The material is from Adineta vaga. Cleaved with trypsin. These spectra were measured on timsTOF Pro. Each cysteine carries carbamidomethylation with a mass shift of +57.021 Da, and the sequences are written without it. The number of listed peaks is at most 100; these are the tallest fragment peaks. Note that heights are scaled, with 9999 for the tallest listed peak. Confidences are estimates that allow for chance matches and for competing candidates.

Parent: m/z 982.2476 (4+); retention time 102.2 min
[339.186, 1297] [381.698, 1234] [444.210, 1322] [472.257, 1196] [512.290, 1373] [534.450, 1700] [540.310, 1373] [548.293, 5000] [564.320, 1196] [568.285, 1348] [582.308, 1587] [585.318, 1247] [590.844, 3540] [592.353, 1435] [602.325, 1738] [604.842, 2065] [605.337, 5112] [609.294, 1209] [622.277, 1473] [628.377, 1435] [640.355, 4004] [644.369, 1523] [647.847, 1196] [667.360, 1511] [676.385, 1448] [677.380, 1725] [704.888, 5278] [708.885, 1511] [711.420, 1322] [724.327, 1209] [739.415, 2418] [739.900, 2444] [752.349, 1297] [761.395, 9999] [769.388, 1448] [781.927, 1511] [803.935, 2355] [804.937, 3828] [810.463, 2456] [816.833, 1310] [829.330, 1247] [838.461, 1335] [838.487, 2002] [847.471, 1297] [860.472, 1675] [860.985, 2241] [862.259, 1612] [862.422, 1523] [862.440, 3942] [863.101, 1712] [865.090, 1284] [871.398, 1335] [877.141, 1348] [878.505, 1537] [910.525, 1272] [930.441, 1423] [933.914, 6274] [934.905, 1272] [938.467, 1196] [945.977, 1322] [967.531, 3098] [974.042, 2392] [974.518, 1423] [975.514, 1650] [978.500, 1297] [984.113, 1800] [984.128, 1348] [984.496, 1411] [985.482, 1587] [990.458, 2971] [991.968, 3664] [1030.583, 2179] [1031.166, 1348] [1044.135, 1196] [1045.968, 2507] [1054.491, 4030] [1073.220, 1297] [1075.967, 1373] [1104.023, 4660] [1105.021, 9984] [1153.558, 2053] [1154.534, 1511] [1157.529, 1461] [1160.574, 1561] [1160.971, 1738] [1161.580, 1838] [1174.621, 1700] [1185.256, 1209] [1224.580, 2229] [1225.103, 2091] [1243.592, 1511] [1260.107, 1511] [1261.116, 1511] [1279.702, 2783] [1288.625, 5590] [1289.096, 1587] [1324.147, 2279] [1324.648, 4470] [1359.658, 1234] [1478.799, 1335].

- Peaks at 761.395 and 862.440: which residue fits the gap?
  They sit 101.045 apart, and that matches threonine (T) (residue mass 101.048).

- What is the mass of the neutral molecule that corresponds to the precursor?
  Subtract 1.00728 from the m/z and multiply the result by 4: 3924.961 Da.

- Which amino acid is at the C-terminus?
  Arginine, symbol R.

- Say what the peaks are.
  y6 at 761.395 | y7 at 862.440 | y8 at 975.514 | y9++ at 568.285 | y12++ at 752.349 | y15++ at 933.914 | y16++ at 990.458 | y17++ at 1054.491 | y18++ at 1104.023 | y19++ at 1160.574 | y20++ at 1224.580 | y21++ at 1260.107 | y22++ at 1288.625 | y23++ at 1324.147 | y24++ at 1359.658 | b6 at 739.415 | b7 at 838.487 | b8 at 967.531 | b9++ at 548.293 | b10++ at 604.842 | b11 at 1279.702 | b11++ at 640.355 | b14 at 1478.799 | b14++ at 739.900 | b15++ at 803.935 | b16++ at 860.472 | b18++ at 974.042 | b19++ at 1030.583 | b26+++ at 984.496 | y17-NH3++ at 1045.968 | b12-NH3++ at 667.360 | a6 at 711.420 | y23++ isotope at 1324.648

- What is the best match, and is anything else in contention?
  FIIDHLVEQIAAGAQLVQLFESHCACLTPDLFNR
Estimated confidence: 0.99

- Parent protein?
  Uroporphyrinogen decarboxylase (EDS130_LOCUS5368, A0A814Y6P5, Adineta ricciae), residues 194 to 227 (not unique: other genes encoding it, 1).

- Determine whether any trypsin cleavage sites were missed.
  Missed cleavages: none.